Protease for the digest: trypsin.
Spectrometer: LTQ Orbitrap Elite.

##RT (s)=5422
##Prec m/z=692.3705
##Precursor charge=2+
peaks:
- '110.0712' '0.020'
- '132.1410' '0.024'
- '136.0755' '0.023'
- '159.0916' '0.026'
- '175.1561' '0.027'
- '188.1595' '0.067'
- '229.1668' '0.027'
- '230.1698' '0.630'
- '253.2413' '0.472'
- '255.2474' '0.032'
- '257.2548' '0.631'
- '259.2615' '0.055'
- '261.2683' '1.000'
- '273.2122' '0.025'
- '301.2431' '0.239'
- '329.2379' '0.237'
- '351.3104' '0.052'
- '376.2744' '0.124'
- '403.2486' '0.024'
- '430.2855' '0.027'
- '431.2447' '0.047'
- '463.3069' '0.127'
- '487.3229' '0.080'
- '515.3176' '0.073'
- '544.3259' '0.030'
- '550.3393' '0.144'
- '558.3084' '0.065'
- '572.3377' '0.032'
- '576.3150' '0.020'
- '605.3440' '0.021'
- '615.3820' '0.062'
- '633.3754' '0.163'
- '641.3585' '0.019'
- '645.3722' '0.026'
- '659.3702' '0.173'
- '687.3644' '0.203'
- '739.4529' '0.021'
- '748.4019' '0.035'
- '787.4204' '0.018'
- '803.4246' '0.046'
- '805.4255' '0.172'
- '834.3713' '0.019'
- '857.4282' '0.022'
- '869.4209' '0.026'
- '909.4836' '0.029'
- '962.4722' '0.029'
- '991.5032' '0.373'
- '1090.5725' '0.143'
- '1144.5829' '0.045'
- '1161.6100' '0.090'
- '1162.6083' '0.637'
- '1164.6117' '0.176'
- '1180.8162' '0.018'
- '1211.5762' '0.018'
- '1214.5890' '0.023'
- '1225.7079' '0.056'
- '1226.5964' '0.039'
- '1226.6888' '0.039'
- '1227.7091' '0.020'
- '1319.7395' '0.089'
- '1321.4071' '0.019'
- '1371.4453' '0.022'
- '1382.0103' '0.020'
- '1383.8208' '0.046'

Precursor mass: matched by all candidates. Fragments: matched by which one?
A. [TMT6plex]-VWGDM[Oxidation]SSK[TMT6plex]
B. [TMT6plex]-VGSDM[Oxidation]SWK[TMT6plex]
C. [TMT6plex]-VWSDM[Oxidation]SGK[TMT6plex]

Choice A ([TMT6plex]-VWGDM[Oxidation]SSK[TMT6plex]).

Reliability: 0.99
What each peak is: 376.2744 is y1 +K[TMT6plex]; 463.3069 is y2 +S; 550.3393 is y3 +S; 869.4209 is y6 +GDM[Oxidation]; 329.2379 is b1 +[TMT6plex]-V; 515.3176 is b2 +W; 572.3377 is b3 +G; 687.3644 is b4 +D; 633.3754 is y4-CH4SO; 748.4019 is y5-CH4SO; 805.4255 is y6-CH4SO; 991.5032 is y7-CH4SO; 857.4282 is b6-CH4SO; 301.2431 is a1; 487.3229 is a2; 659.3702 is a4; 159.0916 is imm(W); 230.1698 is tag ion